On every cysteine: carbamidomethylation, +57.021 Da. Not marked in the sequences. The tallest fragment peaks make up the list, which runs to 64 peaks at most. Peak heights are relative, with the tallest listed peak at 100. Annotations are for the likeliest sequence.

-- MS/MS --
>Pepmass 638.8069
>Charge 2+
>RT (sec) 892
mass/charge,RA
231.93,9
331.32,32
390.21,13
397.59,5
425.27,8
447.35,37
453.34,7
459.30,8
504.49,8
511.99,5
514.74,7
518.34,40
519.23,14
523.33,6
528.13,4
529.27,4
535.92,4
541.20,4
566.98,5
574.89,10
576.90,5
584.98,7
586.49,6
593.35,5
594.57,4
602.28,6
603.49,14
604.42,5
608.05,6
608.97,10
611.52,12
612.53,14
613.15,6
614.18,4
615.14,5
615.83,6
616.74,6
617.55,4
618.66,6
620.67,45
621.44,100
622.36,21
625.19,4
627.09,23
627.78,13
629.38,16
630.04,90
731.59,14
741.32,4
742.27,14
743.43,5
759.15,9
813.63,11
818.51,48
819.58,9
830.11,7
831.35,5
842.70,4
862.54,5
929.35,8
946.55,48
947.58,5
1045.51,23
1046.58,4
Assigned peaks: 630.04 is prec-H2O^2 | 946.55 is y10 | 818.51 is y9 | 518.34 is y6 | 447.35 is y5 | 331.32 is b3 | 1045.51 is y11 | 742.27 is b7-NH3 | 731.59 is y8 | 519.23 is y6+i | 390.21 is y4 | 231.93 is b2 | 819.58 is y9+i | 459.30 is b4 | 523.33 is y11^2 | 947.58 is y10+i | 743.43 is b7-NH3+i | 741.32 is b7-H2O | 1046.58 is y11+i
Call: CAVQSNVAGGGTR (prob. 0.99)
Intensity explained: 47%
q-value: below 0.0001

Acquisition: The specimen is from Verticillium longisporum. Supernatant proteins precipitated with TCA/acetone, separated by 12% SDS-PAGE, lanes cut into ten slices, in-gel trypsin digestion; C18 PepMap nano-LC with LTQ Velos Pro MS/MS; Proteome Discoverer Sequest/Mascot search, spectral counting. Recorded for this sample: strain: Vl43; material: culture supernatant (exoproteome); medium: simulated xylem medium; time: 4 days in test medium after 4 days pre-culture. enzyme=trypsin. These are CID spectra acquired on LTQ Orbitrap Velos. Fragments were measured at unit resolution, so match them within 0.5 m/z.